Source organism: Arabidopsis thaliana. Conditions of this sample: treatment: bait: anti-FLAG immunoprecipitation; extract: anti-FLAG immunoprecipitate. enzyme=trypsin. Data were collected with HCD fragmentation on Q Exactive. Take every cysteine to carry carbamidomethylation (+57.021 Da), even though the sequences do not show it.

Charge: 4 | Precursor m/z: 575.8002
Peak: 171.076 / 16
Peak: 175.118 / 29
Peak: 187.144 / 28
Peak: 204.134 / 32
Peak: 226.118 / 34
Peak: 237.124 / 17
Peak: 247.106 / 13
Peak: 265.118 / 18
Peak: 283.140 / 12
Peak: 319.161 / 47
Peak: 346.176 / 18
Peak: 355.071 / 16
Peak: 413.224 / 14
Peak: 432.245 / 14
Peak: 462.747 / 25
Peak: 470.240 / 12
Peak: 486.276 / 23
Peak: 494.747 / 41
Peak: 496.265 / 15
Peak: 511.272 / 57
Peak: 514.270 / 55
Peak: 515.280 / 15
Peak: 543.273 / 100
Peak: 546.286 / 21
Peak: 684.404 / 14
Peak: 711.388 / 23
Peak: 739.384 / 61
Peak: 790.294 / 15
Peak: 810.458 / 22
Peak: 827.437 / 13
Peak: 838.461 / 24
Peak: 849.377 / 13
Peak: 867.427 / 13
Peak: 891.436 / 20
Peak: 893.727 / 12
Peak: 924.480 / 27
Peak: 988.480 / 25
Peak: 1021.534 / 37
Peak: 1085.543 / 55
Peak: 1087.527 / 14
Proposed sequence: GRAQTPQVYTIPPPREQM[+15.9949]SK
P(correct): 0.90
Modifications: oxidation on M18; Bond coverage: 7 of 19; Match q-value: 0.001
Explained peaks:
b(4)	413.224
y(8)-CH4SO^2+	462.747
a(5)	486.276
y(8)^2+	494.747
b(5)-H2O	496.265
y(9)-CH4SO^2+	511.272
b(5)	514.270
y(9)^2+	543.273
a(7)	711.388
b(7)	739.384
a(8)	810.458
y(7)-CH4SO	827.437
b(8)	838.461
y(7)	891.436
y(8)	988.480
y(9)-CH4SO	1021.534
y(9)	1085.543